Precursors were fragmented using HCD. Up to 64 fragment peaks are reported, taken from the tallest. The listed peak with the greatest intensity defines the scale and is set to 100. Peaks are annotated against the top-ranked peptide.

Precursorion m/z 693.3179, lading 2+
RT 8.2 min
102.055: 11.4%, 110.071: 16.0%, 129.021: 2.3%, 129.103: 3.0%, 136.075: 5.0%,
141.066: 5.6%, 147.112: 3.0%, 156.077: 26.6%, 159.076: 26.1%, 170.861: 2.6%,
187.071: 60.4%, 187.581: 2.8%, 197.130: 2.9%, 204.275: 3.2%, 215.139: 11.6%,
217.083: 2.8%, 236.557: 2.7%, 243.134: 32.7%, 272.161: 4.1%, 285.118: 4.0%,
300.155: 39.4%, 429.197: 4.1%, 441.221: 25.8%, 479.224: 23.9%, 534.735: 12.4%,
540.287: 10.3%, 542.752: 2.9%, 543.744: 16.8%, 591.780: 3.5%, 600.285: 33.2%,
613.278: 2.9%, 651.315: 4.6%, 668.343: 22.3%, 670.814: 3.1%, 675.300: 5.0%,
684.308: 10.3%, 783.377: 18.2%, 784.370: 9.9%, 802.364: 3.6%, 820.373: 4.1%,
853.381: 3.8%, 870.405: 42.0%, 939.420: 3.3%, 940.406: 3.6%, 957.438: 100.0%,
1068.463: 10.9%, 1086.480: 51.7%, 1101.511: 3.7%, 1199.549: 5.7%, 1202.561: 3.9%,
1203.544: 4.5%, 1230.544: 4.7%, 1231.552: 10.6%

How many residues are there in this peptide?
12 residues long.

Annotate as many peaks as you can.
156.08 = y1, 285.12 = y2, 441.22 = y3, 540.29 = y4, 668.34 = y5, 783.38 = y6, 870.41 = y7, 957.44 = y8, 479.22 = y8²⁺, 1086.48 = y9, 543.74 = y9²⁺, 600.29 = y10²⁺, 187.07 = b2, 300.16 = b3, 429.20 = b4, 1101.51 = b10, 651.32 = y5-NH3, 853.38 = y7-NH3, 939.42 = y8-H2O, 940.41 = y8-NH3, 1068.46 = y9-H2O, 534.74 = y9-H2O²⁺, 542.75 = b10-NH3²⁺, 159.08 = a2, 272.16 = a3, 684.31 = precursor-H2O²⁺, 215.14 = internal-EL-CO, 217.08 = internal-ES, 243.13 = internal-EL, 102.06 = Imm-E, 110.07 = Imm-H

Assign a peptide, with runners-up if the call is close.
GELESSDQVREH
Confidence in the match: confident, 99%

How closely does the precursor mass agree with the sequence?
With a calculated m/z of 693.3182, the error comes to -0.5 ppm.

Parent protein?
Ribosome-binding protein 1 (RRBP1, Q9P2E9), residues 1186 to 1197.

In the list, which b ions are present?
b2, b3, b4 and b10.

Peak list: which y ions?
y1, y2, y3, y4, y5, y6, y7, y8, y9 and y10.